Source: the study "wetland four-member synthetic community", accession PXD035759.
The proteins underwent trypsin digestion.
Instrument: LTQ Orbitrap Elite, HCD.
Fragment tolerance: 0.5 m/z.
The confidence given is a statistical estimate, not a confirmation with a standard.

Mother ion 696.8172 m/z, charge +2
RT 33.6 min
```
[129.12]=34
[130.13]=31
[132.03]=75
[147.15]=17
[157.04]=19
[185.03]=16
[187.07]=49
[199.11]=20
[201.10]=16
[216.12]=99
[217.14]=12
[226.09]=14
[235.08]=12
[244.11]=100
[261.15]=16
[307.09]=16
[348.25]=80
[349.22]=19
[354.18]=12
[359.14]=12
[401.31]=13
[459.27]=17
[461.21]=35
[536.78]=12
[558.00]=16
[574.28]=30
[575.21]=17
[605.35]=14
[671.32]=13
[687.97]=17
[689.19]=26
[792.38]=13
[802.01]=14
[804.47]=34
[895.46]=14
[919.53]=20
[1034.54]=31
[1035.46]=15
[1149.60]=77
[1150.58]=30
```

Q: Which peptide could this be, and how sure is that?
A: GWDDDTELISNK (prob. 99%)

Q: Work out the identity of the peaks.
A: 147.15 [y1] | 261.15 [y2] | 348.25 [y3] | 461.21 [y4] | 574.28 [y5] | 804.47 [y7] | 919.53 [y8] | 1034.54 [y9] | 1149.60 [y10] | 244.11 [b2] | 359.14 [b3] | 129.12 [y1-H2O] | 226.09 [b2-H2O] | 216.12 [a2] | 687.97 [p-H2O++] | 1035.46 [y9 isotope] | 1150.58 [y10 isotope]

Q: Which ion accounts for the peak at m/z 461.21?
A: Peak at m/z 461.21, assigned y4: the last 4 residues (ISNK), charge 1+.

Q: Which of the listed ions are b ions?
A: b2 and b3.

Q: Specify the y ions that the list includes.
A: y1, y2, y3, y4, y5, y7, y8, y9 and y10.

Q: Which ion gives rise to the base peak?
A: Peak m/z 244.11 -> b2: the first 2 residues (GW), charge 1+.